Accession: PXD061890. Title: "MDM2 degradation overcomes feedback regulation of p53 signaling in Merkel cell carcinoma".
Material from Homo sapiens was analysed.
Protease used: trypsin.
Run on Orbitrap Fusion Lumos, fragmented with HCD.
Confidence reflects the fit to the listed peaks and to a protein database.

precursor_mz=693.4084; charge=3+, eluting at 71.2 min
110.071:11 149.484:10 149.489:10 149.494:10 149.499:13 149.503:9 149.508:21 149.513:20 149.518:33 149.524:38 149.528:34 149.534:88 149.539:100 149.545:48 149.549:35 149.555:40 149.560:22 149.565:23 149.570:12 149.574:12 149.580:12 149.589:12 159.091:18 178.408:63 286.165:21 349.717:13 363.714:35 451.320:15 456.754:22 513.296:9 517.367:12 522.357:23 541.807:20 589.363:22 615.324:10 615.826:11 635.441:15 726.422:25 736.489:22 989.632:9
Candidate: [TMTpro]-NLGHWLGM[Oxidation]ITLAK[TMTpro]
ID confidence: high, 99%
PTMs: a TMTpro tag on the N-terminus, oxidation on M8 and a TMTpro tag on K13
Molecular formula: C83[13C]14H158N20[15N]4O23S
Monoisotopic mass: 2077.2003 Da
Error: +1.5 ppm
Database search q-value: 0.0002
Source protein: CCR4-NOT transcription complex subunit 1 (CNOT1, A5YKK6)
Protein positions: 1194-1206
Neutral mass: 2077.203 Da
Stretches of unproven order: N1-G3
Ions assigned: 110.07 -> imm. H, 159.09 -> imm. W, 363.71 -> b4²⁺, 451.32 -> y1, 456.75 -> b5²⁺, 513.30 -> b6²⁺, 522.36 -> y2, 541.81 -> b7²⁺, 589.36 -> b3, 615.32 -> b8²⁺, 615.83 -> b8²⁺ isotope, 635.44 -> y3, 726.42 -> b4, 736.49 -> y4, 989.63 -> y7-CH4SO